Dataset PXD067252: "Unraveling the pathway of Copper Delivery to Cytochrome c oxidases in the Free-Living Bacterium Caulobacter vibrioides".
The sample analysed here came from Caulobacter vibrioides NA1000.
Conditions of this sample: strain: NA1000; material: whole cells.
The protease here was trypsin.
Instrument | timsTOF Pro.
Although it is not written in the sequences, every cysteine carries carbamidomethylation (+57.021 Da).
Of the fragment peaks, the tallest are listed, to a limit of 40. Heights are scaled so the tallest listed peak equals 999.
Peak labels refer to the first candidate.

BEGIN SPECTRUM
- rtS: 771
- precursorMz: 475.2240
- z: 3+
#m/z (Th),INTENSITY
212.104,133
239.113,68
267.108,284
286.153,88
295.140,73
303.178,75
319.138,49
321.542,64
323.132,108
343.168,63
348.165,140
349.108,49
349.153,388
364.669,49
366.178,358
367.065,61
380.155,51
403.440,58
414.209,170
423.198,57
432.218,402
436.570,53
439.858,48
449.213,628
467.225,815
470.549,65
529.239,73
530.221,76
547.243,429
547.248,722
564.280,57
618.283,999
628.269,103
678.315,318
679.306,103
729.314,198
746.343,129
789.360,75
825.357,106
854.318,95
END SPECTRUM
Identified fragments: 212.104 (PN internal), 239.113 (a2), 267.108 (b2), 286.153 (y2-NH3), 303.178 (y2), 348.165 (b3-H2O), 364.669 (y6-H2O 2+), 366.178 (b3), 414.209 (y3-H2O), 432.218 (y3), 449.213 (b4-H2O), 467.225 (b4), 529.239 (y4-H2O), 530.221 (y4-NH3), 547.248 (y4), 564.280 (b5), 618.283 (y5), 678.315 (b6), 729.314 (y6-NH3), 746.343 (y6), 789.360 (b7-NH3)
Putative IDs:
#1 HEVTPNQADEQR (99%)
Bond coverage: 9 of 11 | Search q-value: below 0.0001 | Source protein: 2OG-Fe(II) oxygenase-related protein (CCNA_02972, A0A0H3CBX2) | Protein positions: 185-196 | Taxon: Caulobacter vibrioides | Neutral mass: 1422.650 Da | Residues the ladder does not order: H1-E2, Q11-R12